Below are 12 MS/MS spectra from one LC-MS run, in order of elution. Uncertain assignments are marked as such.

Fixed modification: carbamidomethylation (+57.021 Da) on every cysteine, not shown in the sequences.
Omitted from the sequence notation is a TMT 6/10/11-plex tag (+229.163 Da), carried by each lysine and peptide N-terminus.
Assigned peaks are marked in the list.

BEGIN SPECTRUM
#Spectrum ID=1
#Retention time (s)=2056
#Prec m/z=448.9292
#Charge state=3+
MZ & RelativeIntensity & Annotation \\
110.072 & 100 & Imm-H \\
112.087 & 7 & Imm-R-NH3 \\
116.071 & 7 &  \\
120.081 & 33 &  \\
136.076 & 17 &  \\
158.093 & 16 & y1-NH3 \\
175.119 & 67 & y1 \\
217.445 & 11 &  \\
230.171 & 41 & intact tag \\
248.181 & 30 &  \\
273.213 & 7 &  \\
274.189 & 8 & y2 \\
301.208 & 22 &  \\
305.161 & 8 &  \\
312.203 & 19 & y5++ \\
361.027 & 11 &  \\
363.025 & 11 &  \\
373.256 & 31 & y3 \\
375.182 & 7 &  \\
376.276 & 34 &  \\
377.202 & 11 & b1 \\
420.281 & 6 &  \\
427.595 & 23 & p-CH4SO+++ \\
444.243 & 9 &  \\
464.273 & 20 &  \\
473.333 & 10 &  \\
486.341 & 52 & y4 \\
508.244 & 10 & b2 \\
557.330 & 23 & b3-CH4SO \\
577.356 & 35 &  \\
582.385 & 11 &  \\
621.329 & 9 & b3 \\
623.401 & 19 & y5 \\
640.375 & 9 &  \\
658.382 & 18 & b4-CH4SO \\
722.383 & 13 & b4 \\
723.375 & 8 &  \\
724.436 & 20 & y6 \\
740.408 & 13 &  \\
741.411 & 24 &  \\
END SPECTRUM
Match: M[Oxidation]MLTHLVVR (prob. 95%); or MM[Oxidation]LTHLVVR (prob. 5%)
Theoretical neutral mass: 1343.7620 Da
Share of listed intensity explained: 59%
Order not fixed by the main ion series: none

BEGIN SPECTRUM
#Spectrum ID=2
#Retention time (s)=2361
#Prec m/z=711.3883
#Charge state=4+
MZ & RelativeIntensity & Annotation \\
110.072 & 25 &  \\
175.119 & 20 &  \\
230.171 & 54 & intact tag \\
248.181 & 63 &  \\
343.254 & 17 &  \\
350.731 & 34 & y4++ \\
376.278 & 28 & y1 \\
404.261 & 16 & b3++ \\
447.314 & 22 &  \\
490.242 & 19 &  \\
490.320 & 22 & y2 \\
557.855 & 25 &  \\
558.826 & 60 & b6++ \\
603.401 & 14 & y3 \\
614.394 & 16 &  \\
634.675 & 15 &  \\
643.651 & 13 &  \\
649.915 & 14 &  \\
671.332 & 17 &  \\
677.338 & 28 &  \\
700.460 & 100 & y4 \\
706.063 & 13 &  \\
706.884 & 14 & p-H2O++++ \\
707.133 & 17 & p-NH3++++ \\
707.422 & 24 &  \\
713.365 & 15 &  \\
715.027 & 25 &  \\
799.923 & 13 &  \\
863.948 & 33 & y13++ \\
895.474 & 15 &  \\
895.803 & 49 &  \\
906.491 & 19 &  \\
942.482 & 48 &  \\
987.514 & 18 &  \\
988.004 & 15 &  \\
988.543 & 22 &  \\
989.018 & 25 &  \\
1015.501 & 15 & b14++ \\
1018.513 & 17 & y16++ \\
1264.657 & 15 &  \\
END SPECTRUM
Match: GYKPPDEGPSEYQTIPLNK and a sodium ion in place of a proton (+21.982 Da), position not fixed by the fragments (prob. 40%)

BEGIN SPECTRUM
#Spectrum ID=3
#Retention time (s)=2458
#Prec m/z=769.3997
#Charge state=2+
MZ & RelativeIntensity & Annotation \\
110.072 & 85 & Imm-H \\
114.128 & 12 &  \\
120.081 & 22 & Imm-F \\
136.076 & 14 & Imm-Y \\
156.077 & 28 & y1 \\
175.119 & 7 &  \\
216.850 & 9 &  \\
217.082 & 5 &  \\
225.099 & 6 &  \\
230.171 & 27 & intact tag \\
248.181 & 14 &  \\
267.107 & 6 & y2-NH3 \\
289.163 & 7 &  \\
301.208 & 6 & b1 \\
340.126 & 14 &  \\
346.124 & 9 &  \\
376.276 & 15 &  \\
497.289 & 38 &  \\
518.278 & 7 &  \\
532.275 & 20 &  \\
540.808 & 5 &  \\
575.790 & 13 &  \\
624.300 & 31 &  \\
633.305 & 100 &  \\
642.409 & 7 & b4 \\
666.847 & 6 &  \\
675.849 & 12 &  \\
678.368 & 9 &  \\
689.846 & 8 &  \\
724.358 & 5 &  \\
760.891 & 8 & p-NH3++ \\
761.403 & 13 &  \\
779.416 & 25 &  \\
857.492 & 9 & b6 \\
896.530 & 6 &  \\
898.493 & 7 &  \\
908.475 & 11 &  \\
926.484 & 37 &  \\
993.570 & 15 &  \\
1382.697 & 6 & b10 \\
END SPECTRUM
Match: ALLDSQFSYQH (prob. 40%)

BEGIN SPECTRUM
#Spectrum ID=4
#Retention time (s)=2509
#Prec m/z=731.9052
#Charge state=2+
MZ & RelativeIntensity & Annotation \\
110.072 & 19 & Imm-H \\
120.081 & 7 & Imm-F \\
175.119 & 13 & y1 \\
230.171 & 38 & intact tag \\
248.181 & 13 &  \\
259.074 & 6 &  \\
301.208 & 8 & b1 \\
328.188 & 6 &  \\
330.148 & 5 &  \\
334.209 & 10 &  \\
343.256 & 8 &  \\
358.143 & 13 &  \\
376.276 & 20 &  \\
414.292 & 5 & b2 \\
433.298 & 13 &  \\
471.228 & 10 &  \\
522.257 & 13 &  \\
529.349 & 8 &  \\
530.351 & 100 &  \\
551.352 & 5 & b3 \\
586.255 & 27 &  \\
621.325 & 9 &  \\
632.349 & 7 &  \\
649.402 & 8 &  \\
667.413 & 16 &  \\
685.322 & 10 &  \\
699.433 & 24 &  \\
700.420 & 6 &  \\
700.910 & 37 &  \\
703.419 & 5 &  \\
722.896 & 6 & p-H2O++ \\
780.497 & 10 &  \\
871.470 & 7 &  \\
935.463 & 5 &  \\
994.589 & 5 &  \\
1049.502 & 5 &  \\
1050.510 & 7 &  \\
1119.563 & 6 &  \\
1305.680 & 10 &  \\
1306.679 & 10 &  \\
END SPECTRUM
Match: ALHFLESGGFR (prob. 55%)

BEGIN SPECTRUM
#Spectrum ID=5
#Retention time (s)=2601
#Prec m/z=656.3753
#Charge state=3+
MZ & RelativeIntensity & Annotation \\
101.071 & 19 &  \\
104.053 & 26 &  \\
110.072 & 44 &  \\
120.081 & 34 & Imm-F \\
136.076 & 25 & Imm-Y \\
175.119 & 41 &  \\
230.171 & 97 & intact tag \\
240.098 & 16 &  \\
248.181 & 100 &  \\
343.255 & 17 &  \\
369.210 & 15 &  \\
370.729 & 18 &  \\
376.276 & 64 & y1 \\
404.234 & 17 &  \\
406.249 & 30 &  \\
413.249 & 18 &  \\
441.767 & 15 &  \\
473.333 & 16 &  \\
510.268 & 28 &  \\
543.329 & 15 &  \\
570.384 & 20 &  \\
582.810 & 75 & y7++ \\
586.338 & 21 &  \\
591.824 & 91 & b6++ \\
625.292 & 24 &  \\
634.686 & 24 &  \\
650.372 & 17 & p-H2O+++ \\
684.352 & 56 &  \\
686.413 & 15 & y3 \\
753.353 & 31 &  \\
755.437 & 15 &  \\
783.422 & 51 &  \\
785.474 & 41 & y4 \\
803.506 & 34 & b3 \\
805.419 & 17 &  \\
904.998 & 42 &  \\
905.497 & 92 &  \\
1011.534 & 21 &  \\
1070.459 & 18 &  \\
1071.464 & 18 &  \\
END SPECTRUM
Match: TKDIEDVFYK with a sodium ion in place of a proton (+21.982 Da) (unlocalised) (prob. 30%)

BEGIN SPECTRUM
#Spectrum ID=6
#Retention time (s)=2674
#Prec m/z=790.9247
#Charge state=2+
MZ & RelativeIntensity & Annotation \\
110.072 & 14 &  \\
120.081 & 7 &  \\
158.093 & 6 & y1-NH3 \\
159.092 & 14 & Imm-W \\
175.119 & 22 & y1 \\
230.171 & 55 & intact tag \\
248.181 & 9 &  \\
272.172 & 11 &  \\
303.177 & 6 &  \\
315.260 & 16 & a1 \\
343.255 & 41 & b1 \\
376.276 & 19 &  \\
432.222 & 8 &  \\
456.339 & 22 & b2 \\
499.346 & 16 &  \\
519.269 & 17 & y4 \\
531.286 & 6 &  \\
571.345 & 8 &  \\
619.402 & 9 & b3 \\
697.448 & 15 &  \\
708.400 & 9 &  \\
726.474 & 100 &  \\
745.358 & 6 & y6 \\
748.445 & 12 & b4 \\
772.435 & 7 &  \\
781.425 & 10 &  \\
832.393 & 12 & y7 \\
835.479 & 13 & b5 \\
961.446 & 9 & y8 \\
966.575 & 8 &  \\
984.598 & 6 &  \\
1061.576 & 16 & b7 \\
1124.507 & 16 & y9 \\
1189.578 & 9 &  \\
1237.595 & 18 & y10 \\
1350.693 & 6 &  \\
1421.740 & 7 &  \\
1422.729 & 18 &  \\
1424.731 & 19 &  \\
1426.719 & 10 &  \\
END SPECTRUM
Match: LLYESPEWASR as its M+1 isotope (prob. 99%)
Theoretical neutral mass: 1578.8245 Da
Share of listed intensity explained: 48%
Order not fixed by the main ion series: P6-E7, W8-S10

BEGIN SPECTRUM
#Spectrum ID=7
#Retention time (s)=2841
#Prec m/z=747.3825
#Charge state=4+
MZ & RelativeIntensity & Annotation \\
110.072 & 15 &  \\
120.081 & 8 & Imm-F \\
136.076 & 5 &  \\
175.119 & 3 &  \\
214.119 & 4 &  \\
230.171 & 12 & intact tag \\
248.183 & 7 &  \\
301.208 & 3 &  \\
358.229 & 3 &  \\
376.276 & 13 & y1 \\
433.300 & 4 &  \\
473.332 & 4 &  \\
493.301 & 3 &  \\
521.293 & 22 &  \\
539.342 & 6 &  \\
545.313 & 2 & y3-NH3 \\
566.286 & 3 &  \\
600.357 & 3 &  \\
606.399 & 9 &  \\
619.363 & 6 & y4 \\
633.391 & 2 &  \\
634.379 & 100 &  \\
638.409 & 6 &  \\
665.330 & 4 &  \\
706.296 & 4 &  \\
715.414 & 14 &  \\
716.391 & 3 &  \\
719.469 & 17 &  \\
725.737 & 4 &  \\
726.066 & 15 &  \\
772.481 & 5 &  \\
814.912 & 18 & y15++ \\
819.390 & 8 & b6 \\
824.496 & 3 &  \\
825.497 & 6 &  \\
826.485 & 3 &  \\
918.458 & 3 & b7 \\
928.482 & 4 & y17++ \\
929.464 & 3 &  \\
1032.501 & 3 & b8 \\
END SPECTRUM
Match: GSDCGIVNVNIPTSGAEIGGAFGGEK and a sodium ion in place of a proton (+21.982 Da), position not fixed by the fragments (prob. 40%)

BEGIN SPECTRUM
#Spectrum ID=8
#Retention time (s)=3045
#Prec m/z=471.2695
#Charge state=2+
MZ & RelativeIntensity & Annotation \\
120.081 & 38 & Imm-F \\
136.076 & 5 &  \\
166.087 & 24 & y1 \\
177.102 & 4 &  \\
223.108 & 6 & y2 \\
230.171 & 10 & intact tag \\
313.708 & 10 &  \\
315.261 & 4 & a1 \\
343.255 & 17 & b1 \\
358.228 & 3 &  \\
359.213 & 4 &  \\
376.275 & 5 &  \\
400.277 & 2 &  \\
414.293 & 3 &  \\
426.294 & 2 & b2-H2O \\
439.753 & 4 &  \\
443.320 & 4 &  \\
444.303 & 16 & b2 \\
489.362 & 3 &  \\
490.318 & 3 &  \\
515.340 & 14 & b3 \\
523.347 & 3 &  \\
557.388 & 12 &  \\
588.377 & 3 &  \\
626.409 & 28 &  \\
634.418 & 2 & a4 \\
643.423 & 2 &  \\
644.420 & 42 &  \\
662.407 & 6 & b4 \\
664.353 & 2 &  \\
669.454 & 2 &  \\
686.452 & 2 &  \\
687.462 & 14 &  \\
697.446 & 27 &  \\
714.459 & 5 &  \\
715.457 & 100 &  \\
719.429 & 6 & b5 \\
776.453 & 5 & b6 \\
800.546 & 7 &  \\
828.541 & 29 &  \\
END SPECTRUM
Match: LTAFGGF (prob. 99%)
Theoretical neutral mass: 940.5221 Da
Share of listed intensity explained: 32%
Order not fixed by the main ion series: none

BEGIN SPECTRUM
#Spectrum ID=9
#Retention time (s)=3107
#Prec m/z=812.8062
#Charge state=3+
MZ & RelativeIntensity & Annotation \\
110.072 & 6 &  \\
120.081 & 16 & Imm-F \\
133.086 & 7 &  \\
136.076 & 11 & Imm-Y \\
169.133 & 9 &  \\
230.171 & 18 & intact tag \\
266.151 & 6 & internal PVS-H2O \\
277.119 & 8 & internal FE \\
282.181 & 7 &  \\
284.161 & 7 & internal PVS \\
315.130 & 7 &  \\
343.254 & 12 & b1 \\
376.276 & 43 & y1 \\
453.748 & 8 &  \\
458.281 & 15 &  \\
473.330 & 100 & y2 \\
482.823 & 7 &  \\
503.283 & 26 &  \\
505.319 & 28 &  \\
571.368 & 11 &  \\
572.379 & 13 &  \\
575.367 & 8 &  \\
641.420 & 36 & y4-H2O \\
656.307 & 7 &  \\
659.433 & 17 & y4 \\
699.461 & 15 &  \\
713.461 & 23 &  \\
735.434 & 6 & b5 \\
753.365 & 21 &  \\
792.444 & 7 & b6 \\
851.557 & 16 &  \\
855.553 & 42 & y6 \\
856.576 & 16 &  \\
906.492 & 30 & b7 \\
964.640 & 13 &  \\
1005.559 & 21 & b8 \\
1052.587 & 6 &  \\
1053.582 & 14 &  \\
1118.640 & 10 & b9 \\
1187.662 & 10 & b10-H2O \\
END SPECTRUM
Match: IAASYGNVISVFEPVSVPK as its M+1 isotope (prob. 99%)
Theoretical neutral mass: 2434.3877 Da
Share of listed intensity explained: 59%
Order not fixed by the main ion series: A2-Y5, S10-E13, P14-V15, S16-V17

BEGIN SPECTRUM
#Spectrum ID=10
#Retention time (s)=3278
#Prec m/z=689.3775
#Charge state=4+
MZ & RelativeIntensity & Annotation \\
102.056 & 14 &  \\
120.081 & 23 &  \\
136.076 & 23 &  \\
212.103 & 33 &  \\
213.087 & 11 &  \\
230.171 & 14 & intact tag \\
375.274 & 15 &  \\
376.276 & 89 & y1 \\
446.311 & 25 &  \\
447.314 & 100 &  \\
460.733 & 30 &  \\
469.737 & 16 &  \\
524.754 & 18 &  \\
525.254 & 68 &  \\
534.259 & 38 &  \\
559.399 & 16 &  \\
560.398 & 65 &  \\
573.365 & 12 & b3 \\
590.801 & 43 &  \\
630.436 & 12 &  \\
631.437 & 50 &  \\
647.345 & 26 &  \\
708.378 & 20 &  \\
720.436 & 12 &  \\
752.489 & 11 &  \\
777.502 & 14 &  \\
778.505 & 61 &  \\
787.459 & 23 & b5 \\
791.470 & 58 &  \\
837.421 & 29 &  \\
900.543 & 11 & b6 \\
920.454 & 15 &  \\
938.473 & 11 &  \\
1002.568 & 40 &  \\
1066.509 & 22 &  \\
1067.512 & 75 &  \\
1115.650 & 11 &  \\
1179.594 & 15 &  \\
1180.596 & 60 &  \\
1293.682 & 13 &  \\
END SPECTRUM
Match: MVLVDLP[Oxidation]GVINTVTSGMAPDTK + a sodium ion in place of a proton (+21.982 Da) (site open) (prob. 25%); or MVLVDLPGVINTVTSGM[Oxidation]APDTK with a sodium ion in place of a proton (+21.982 Da) (unlocalised) (prob. 10%)

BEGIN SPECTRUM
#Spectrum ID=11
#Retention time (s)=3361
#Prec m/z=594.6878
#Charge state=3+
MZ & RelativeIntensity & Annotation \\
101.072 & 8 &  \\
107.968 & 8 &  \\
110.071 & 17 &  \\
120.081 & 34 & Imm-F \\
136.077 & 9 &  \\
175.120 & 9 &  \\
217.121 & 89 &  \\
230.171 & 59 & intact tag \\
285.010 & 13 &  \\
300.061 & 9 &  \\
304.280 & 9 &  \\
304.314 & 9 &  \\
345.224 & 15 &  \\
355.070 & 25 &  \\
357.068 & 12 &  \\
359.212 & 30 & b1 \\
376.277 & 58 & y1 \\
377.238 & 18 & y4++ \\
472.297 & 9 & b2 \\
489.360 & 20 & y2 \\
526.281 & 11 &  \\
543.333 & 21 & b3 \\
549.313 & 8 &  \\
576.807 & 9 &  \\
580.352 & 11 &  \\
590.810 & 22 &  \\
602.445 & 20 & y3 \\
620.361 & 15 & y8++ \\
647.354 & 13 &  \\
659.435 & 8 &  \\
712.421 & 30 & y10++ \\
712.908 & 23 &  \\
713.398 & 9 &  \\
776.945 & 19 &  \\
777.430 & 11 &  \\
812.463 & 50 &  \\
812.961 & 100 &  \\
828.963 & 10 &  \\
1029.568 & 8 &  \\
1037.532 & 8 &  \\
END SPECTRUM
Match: ELAPLFEELIK plus a sodium ion in place of a proton (+21.982 Da), site not determined (prob. 90%)

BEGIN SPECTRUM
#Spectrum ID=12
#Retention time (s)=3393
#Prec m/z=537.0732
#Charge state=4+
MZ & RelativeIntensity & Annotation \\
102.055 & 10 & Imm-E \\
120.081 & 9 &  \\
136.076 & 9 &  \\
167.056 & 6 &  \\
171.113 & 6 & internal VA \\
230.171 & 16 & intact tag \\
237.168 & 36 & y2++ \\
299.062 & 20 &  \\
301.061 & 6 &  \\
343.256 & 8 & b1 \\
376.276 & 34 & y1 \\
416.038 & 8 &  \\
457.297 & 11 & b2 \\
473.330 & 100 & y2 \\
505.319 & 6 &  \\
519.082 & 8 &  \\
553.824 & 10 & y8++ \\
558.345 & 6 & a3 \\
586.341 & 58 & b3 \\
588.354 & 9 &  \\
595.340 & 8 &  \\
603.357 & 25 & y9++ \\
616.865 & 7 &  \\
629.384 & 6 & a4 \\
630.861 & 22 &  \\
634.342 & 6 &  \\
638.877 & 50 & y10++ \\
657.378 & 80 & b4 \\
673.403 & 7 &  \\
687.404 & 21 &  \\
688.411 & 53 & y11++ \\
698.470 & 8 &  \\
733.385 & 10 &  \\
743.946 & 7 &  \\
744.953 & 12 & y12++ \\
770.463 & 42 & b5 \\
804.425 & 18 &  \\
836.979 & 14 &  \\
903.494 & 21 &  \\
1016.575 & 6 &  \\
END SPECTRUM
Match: INEAIVAVQAIIADPK plus a sodium ion in place of a proton (+21.982 Da), site not determined (prob. 90%)

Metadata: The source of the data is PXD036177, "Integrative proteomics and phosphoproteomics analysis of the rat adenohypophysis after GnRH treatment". Sample: Rattus norvegicus. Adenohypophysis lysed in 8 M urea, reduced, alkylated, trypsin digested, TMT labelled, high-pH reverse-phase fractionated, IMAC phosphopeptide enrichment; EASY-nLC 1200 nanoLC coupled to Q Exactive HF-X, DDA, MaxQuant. Sample conditions: material: adenohypophysis; multiplexed conditions: negative control and GnRH (gonadorelin) treated. For digestion, trypsin was used. Peptides were fragmented with HCD.